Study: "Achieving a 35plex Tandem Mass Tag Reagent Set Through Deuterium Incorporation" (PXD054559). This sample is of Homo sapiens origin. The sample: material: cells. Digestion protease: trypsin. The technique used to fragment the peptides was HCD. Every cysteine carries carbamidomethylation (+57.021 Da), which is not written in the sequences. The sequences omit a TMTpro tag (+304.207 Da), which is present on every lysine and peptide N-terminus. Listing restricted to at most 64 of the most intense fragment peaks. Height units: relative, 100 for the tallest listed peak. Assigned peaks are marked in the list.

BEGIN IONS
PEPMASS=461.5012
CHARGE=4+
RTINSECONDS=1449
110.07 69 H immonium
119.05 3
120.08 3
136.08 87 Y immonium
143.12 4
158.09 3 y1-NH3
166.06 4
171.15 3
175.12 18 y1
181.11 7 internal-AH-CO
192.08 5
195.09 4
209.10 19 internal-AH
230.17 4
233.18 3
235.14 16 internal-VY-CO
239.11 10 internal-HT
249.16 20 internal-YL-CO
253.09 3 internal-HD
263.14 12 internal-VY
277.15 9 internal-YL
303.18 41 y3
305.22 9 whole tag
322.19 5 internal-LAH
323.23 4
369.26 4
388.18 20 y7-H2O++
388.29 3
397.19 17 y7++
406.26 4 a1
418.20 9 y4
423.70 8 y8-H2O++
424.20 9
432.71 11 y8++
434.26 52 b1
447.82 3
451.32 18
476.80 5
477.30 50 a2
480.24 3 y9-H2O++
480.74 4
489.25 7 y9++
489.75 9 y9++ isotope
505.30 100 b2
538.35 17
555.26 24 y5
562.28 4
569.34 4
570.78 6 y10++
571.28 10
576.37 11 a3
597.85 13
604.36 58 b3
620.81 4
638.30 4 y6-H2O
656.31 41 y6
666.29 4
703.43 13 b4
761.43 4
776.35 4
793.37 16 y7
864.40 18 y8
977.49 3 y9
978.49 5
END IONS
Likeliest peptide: EAVVYLAHTHDGAR
How sure: firm
Not ruled out: -
Error: +2.6 ppm
Cleavages seen: 12 of 13
Source protein: Pumilio homolog 3 (PUM3, Q15397)
Residues: 353-366
Taxon: Homo sapiens
Order taken from the database: G12-A13